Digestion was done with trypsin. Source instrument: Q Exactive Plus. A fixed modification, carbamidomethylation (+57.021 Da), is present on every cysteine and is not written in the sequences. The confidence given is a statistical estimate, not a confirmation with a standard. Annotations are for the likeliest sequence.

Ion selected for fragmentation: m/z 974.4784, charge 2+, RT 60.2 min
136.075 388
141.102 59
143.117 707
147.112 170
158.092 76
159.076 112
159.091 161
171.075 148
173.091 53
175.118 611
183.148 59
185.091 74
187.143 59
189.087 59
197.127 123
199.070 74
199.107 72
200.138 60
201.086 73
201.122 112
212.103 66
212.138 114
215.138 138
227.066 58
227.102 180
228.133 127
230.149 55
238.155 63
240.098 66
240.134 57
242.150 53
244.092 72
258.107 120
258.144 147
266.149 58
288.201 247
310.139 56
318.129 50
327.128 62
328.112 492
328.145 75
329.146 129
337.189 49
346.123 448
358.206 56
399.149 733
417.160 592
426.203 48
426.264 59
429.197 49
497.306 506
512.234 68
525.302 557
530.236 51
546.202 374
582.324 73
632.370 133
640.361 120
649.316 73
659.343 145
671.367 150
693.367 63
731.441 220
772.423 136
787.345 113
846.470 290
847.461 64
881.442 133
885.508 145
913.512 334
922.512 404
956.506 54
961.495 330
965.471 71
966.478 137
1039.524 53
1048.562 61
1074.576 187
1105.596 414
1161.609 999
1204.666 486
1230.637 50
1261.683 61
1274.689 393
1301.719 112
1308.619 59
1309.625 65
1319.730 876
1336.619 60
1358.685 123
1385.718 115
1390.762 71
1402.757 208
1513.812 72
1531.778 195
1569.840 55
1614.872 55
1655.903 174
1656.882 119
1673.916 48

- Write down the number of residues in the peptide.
  A total of 17 residues.

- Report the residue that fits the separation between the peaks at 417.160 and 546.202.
  The gap equals 129.042 and corresponds to glutamate (E), which has a residue mass of 129.043.

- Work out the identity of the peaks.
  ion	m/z
y1+	175.118
y2+	288.201
y5+	632.370
y6+	731.441
y7+	846.470
y8+	961.495
y9+	1074.576
y10+	1161.609
y11+	1274.689
y12+	1402.757
y13+	1531.778
b3+	346.123
b4+	417.160
b5+	546.202
b7+	787.345
y1-NH3+	158.092
y12-NH3+	1385.718
y12-NH3++	693.367
b2-H2O+	227.066
b3-H2O+	328.112
b4-H2O+	399.149
a3+	318.129
p-H2O++	965.471
int(TA)	173.091
int(AE)	201.086
int(IS)	201.122
int(KE-CO)	230.149
int(EQ-H2O)	240.098
int(KE-H2O)	240.134
int(QI)	242.150
int(EQ)	258.107
int(KE)	258.144
int(AEQ)	329.146

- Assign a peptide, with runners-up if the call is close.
  [Acetyl]-SDTAEQISIDDVSKELR
Match confidence: 0.99

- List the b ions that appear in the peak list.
  b3, b4, b5 and b7.

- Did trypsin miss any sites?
  It contains 1, located after K14.

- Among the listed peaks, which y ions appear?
  y1, y2, y5, y6, y7, y8, y9, y10, y11, y12 and y13.